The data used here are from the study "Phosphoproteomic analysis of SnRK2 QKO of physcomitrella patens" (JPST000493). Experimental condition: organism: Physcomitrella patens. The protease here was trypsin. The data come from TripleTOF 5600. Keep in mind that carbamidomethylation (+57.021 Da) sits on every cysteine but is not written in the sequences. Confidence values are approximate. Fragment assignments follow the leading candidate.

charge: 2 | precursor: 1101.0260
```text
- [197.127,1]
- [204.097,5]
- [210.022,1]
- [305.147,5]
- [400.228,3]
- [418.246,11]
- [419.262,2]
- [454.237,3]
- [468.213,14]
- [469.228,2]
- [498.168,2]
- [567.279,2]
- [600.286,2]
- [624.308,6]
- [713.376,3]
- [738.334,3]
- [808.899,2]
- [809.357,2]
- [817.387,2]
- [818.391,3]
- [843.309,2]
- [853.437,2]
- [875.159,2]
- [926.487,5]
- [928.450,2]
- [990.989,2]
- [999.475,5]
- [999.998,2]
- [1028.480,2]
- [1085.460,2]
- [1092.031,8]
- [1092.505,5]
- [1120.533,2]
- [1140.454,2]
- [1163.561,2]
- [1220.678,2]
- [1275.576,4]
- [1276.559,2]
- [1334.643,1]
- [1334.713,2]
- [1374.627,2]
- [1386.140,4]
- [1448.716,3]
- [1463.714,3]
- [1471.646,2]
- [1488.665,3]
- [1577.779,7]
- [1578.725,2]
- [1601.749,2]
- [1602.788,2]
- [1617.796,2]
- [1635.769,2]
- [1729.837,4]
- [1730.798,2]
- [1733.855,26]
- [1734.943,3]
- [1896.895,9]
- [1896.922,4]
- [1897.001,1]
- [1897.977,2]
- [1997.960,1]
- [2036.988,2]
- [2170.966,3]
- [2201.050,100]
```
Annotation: 204.097 -> y2; 305.147 -> y3; 454.237 -> b5-18; 468.213 -> y4; 567.279 -> y5; 624.308 -> y6; 713.376 -> b7; 738.334 -> y7; 808.899 -> b16-18^2+; 926.487 -> b9; 999.475 -> b19^2+; 1092.031 -> precursor-18^2+; 1092.505 -> precursor-17^2+; 1275.576 -> y12; 1374.627 -> y13; 1463.714 -> b14; 1471.646 -> y14-17; 1488.665 -> y14; 1577.779 -> b15; 1601.749 -> y15; 1729.837 -> y16; 1733.855 -> b17; 1896.922 -> b18; 1997.960 -> b19; 2036.988 -> b20-18; 2201.050 -> precursor
Top candidate: DVASVQLNVGHVDENGVYTGQ
Conf.: 99%
Other possibilities: none
Formula: C93H145N27O35; Theoretical neutral mass: 2200.0396 Da; Share of listed intensity explained: 70%; Backbone bonds with an ion: 11 of 20